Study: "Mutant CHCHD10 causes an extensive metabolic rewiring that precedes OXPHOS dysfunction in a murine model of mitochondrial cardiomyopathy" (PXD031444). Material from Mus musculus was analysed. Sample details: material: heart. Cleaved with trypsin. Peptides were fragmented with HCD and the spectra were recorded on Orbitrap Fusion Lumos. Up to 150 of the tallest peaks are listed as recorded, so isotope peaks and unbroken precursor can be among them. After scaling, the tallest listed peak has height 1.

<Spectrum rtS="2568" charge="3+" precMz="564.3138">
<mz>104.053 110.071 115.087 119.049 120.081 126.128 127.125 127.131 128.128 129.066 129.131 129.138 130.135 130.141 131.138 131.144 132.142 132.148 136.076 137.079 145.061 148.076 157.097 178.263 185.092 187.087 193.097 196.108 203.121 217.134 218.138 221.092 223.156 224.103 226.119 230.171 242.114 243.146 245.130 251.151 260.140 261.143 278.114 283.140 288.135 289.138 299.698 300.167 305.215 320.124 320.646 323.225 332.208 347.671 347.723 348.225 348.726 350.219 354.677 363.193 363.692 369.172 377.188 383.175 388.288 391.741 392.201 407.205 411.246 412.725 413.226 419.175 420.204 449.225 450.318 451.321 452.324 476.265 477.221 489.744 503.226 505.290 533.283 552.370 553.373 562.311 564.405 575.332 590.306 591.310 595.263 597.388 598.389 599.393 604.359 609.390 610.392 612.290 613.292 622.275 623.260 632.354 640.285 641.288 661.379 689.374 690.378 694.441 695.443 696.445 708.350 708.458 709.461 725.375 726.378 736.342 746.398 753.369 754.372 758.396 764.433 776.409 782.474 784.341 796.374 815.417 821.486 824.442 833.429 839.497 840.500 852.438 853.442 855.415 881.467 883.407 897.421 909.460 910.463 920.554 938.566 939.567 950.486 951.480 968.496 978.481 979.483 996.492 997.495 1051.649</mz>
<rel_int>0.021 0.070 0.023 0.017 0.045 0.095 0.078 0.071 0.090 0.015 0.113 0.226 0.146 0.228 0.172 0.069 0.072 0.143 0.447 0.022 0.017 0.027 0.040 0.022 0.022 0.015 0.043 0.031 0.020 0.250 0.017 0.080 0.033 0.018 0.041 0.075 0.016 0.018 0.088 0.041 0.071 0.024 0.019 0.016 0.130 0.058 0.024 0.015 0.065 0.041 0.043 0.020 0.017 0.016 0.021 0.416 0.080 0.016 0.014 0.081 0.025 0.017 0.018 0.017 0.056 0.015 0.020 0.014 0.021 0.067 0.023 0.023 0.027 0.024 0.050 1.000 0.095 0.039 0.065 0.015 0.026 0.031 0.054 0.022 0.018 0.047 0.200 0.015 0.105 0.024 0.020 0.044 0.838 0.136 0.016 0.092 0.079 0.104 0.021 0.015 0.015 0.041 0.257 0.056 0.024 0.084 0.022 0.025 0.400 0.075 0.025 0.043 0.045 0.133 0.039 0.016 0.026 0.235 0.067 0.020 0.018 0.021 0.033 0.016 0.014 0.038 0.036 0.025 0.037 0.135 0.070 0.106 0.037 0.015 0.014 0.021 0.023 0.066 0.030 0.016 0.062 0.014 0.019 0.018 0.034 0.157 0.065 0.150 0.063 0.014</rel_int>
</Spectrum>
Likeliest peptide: YGGPQHIVGSPFK(+304.21) - 99%
Formula: C73[13C]7H120N18[15N]2O20; Calculated monoisotopic mass: 1689.9163 Da; Intensity explained: 77%; Bond coverage: 11 of 12; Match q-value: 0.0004; Protein: Filamin-C (Flnc, Q8VHX6); Organism: Mus musculus; Stretches of unproven order: P4-Q5
Fragment annotation: {"451.321": "y1 +K(+304.21)", "598.389": "y2 +F", "299.698": "y2(2+)", "695.443": "y3 +P", "348.225": "y3(2+)", "782.474": "y4 +S", "391.741": "y4(2+)", "839.497": "y5 +G", "938.566": "y6 +V", "1051.649": "y7 +I", "764.433": "y12(2+)", "221.092": "b2 +YG", "278.114": "b3 +G", "503.226": "b5 +PQ", "640.285": "b6 +H", "320.646": "b6(2+)", "753.369": "b7 +I", "377.188": "b7(2+)", "852.438": "b8 +V", "909.460": "b9 +G", "996.492": "b10 +S", "821.486": "y5-H2O", "411.246": "y5-H2O(2+)", "920.554": "y6-H2O", "622.275": "b6-H2O", "623.260": "b6-NH3", "736.342": "b7-NH3", "978.481": "b10-H2O", "489.744": "b10-H2O(2+)", "193.097": "a2", "612.290": "a6", "725.375": "a7", "824.442": "a8", "881.467": "a9", "968.496": "a10", "145.061": "internal GS", "157.097": "internal VG", "185.092": "internal SP", "217.134": "internal PF-CO", "223.156": "internal HI-CO", "224.103": "internal GSP-H2O", "226.119": "internal PQ", "242.114": "internal GSP", "245.130": "internal PF", "251.151": "internal HI", "283.140": "internal GPQ", "350.219": "internal HIV", "476.265": "internal PQHI", "575.332": "internal PQHIV", "632.354": "internal PQHIVG", "110.071": "immonium H", "120.081": "immonium F", "136.076": "immonium Y", "305.215": "cleaved tag", "126.128": "reporter", "127.125": "reporter", "127.131": "reporter", "128.128": "reporter", "129.131": "reporter", "129.138": "reporter", "130.135": "reporter", "130.141": "reporter", "131.138": "reporter", "131.144": "reporter", "132.142": "reporter", "132.148": "reporter", "137.079": "immonium Y M+1", "218.138": "internal PF-CO M+1", "348.726": "y3(2+) M+1", "452.324": "y1 M+1", "599.393": "y2 M+1", "613.292": "a6 M+1", "641.288": "b6 M+1", "696.445": "y3 M+1", "726.378": "a7 M+1", "754.372": "b7 M+1", "840.500": "y5 M+1", "853.442": "b8 M+1", "910.463": "b9 M+1", "939.567": "y6 M+1", "979.483": "b10-H2O M+1", "997.495": "b10 M+1"}